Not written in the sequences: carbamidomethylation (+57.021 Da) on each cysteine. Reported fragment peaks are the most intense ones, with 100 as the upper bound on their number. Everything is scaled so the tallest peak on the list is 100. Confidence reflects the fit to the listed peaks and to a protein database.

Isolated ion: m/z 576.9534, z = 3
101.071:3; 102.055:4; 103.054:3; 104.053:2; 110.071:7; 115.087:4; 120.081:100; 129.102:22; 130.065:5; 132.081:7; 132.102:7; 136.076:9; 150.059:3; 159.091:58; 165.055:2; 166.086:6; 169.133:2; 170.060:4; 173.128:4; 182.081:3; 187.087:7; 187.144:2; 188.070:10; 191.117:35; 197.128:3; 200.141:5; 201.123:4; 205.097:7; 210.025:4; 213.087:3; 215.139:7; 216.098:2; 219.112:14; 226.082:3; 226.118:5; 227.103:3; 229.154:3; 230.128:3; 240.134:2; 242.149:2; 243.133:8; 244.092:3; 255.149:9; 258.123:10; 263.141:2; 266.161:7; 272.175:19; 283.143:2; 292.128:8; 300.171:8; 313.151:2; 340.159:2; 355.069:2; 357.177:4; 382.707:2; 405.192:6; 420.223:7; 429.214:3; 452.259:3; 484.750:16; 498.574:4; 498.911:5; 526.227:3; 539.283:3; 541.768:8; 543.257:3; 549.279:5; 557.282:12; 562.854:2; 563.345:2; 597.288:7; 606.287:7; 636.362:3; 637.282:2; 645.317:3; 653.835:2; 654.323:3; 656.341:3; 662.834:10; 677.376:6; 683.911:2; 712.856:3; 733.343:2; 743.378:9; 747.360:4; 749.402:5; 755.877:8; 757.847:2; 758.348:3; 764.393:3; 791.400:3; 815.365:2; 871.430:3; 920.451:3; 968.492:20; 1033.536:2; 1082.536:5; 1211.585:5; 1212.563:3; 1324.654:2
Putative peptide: FAWLENPQSVHKSW
Estimated confidence: very strong, 99%
Modifications: none
Elemental formula: C82H113N21O21
Theoretical neutral mass: 1727.8420 Da
Mass error: -2.1 ppm
Explained intensity: 72%
Protein: 2-oxoglutarate dehydrogenase-like, mitochondrial (OGDHL, Q9ULD0)
Protein's organism: Homo sapiens
Precursor neutral mass: 1727.838 Da
Peak assignments:
205.097  y1
292.128  y2
420.223  y3
557.282  y4
656.341  y5
743.378  y6
871.430  y7
968.492  y8
484.750  y8++
1082.536  y9
541.768  y9++
1211.585  y10
606.287  y10++
1324.654  y11
662.834  y11++
755.877  y12++
791.400  y13++
219.112  b2
405.192  b3
187.087  y1-H2O
597.288  y10-H2O++
653.835  y11-H2O++
654.323  y11-NH3++
747.360  y12-NH3++
191.117  a2
215.139  LE-CO internal
216.098  QS internal
226.082  EN-H2O internal
226.118  PQ internal
230.128  AW-CO internal
243.133  LE internal
244.092  EN internal
258.123  AW internal
266.161  HK internal
272.175  WL-CO internal
300.171  WL internal
313.151  PQS internal
340.159  NPQ internal
357.177  LEN internal
429.214  WLE internal
452.259  SVHK internal
543.257  WLEN internal
549.279  PQSVH internal
677.376  PQSVHK internal
101.071  Q immonium
102.055  E immonium
110.071  H immonium
120.081  F immonium
159.091  W immonium

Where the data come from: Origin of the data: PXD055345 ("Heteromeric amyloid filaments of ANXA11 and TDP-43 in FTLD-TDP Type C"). Species of origin: Homo sapiens. Experimental condition: material: prefrontal cortex, sarkosyl-insoluble filament extract; clinical group: FTLD-TDP type C; extract: sarkosyl-insoluble, chymotrypsin digest; fraction: 2. Digest: chymotrypsin. Acquisition details: instrument Q Exactive Plus, fragmentation HCD.